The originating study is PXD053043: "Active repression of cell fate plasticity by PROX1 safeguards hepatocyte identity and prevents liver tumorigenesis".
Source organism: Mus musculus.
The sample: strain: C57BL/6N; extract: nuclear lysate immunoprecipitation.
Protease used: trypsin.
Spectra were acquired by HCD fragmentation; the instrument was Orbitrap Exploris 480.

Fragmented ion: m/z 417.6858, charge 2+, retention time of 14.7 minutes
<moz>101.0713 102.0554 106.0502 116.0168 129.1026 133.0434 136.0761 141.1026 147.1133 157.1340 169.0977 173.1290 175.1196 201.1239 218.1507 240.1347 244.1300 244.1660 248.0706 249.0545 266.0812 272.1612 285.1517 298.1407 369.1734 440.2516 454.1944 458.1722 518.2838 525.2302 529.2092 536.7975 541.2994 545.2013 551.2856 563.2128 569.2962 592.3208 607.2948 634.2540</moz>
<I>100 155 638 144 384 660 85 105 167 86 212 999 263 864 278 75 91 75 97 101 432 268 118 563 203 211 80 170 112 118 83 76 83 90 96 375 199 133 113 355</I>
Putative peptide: SLAPAEC[Carbamidomethyl]S
Estimated confidence: confident
Alternatives: nothing close
Modifications: carbamidomethylation on C7
Calculated mass: 833.3589 Da
Precursor error: -2.2 ppm
Share of listed intensity explained: 71%
Backbone bonds with an ion: 5 of 7
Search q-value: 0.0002
Fragment annotation: 102.0554: immonium E | 106.0502: y(1) | 133.0434: immonium C(cam) | 141.1026: AP-CO internal | 169.0977: AP internal | 173.1290: a(2) | 201.1239: b(2) | 240.1347: APA internal | 244.1660: a(3) | 248.0706: y(2)-H2O | 266.0812: y(2) | 272.1612: b(3) | 298.1407: PAE internal | 440.2516: b(5) | 458.1722: PAEC[Carbamidomethyl] internal | 541.2994: a(6) | 545.2013: y(5)-H2O | 551.2856: b(6)-H2O | 563.2128: y(5) | 569.2962: b(6) | 634.2540: y(6)